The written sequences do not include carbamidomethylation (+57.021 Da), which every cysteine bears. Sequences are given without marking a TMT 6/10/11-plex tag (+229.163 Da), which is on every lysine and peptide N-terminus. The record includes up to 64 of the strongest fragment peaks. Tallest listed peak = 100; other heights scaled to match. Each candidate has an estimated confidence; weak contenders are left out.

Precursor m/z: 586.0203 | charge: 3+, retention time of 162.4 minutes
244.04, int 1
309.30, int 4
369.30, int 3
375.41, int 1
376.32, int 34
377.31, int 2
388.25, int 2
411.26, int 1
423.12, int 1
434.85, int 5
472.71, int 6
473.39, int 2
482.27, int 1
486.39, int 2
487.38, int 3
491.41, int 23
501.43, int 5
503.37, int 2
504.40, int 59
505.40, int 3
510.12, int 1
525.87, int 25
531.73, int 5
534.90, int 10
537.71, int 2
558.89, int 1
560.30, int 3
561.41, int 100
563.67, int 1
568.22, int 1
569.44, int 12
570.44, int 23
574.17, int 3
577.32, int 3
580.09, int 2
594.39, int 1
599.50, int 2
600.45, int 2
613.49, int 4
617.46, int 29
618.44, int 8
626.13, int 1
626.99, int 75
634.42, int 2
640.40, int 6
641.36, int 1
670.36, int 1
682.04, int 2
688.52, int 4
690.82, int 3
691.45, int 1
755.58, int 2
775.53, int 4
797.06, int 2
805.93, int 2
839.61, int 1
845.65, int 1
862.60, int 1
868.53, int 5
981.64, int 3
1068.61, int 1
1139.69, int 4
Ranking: {"ELPAPMLSAIQK": "99%"}
Modified residues: only the fixed ones
Molecular formula: C74[13C]8H140N16[15N]2O21S
Theoretical neutral mass: 1755.0370 Da
Matched intensity: 86%
Protein: Protein MMS22-like (MMS22L, Q6ZRQ5)
Precursor neutral mass: 1755.039 Da
Order not shown by the fragments: E1-P3, P5-M6
Fragment assignments: 561.41 is b9-H2O^2, 626.99 is b10^2, 504.40 is y2, 376.32 is y1, 617.46 is y3, 525.87 is b8-H2O^2, 570.44 is b9^2, 491.41 is b7^2, 569.44 is b3, 534.90 is b8^2, 618.44 is y3 isotope, 640.40 is b4, 868.53 is b6, 501.43 is y7-H2O^2, 434.85 is b6^2, 1139.69 is b9, 309.30 is y3^2, 688.52 is y4, 775.53 is y5, 487.38 is y2-NH3, 505.40 is y2 isotope, 981.64 is b7, 682.04 is b11-H2O^2, 377.31 is y1 isotope, 641.36 is b4 isotope, 1068.61 is b8

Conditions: Sampled organism(s): Homo sapiens. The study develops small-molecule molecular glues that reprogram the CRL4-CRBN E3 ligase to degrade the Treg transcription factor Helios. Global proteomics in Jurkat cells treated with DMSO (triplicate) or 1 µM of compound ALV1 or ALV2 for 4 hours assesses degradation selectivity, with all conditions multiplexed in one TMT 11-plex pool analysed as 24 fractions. Sample details: run type: fraction series; strain: Jurkat; material: cells; health: T-cell acute lymphoblastic leukemia cell line; time: 4 hours; tmt channels: vehicle (DMSO) x3, ALV1 1 µM, ALV2 1 µM; fraction: 8. Proteolysis was carried out with trypsin. Which instrument and fragmentation? Orbitrap Fusion Lumos and CID. The fragment scans are low resolution (about ±0.5 m/z).